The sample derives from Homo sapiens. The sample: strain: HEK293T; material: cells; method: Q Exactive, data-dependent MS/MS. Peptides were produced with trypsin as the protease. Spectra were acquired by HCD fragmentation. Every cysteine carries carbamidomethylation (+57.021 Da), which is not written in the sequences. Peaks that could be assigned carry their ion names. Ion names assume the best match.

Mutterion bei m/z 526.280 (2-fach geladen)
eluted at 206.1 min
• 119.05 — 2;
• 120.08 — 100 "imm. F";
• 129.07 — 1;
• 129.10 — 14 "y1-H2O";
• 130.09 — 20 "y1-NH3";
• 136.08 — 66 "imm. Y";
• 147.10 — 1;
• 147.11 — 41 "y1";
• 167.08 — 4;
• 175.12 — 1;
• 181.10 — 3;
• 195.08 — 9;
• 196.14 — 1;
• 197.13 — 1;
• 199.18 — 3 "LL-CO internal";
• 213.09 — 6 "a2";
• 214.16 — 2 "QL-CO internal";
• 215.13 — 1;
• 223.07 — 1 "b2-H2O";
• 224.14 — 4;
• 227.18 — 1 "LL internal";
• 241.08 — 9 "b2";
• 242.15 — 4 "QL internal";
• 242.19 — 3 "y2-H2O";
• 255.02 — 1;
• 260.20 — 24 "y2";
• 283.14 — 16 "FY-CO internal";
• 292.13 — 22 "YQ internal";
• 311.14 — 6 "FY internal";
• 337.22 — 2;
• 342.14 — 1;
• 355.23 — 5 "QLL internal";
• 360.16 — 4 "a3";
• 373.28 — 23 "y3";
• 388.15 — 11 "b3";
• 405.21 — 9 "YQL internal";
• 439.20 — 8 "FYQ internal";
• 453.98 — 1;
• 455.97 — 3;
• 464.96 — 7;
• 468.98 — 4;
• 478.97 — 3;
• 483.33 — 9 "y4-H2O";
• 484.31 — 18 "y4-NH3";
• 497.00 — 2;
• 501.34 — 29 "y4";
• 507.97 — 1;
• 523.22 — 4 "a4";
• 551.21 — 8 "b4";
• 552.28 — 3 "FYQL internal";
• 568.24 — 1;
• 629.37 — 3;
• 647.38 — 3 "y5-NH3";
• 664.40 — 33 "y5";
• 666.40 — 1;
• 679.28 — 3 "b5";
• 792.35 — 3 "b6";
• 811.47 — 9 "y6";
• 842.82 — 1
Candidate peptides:
#1 [-17.0265]-QEFYQLLK (confident)
Mods: cyclisation to pyroglutamate on the N-terminus
Chemical formula: C51H74N10O14
Matched intensity: 89%
Cleavages seen: 6 of 7
Source protein: Ran-binding protein 6 (RANBP6, O60518)
Species: Homo sapiens
Precursor neutral mass: 1050.545 Da
Residues whose order the peaks leave open: Q1-E2